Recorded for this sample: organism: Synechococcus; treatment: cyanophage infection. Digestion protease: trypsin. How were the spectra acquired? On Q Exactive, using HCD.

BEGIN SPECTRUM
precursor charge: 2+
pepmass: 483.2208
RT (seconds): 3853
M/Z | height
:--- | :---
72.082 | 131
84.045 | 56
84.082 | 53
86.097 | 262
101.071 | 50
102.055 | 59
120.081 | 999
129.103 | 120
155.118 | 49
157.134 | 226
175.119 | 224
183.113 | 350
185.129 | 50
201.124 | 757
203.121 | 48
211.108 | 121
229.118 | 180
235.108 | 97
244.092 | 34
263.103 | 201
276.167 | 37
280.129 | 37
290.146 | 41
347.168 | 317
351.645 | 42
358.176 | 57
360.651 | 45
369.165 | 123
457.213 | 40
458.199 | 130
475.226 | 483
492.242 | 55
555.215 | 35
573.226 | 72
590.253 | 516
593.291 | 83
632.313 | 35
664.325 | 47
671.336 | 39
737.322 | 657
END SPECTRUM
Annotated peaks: {"175.119": "y1 +R", "290.146": "y2 +D", "347.168": "y3 +G", "475.226": "y4 +Q", "590.253": "y5 +D", "737.322": "y6 +F", "369.165": "y6²⁺", "229.118": "b2 +EV", "457.213": "y4-H2O", "458.199": "y4-NH3", "573.226": "y5-NH3", "360.651": "y6-NH3²⁺", "211.108": "b2-H2O", "358.176": "b3-H2O", "102.055": "a1", "201.124": "a2", "235.108": "int(FD-CO)", "244.092": "int(DQ)", "263.103": "int(FD)", "72.082": "immonium V", "84.045": "immonium E-H2O", "101.071": "immonium Q", "120.081": "immonium F"}
Match: EVFDQGDR (confidence 99%)
Modified residues: none | Formula: C40H60N12O16 | Error: +2.1 ppm | Precursor neutral mass: 964.427 Da
Looks chimeric with: AIDGKGEIATSETR, charge 3, m/z 483.25; its peaks: b2 185.129, y2 276.167, y4 492.242, y5 593.291, y6 664.325, b7 671.336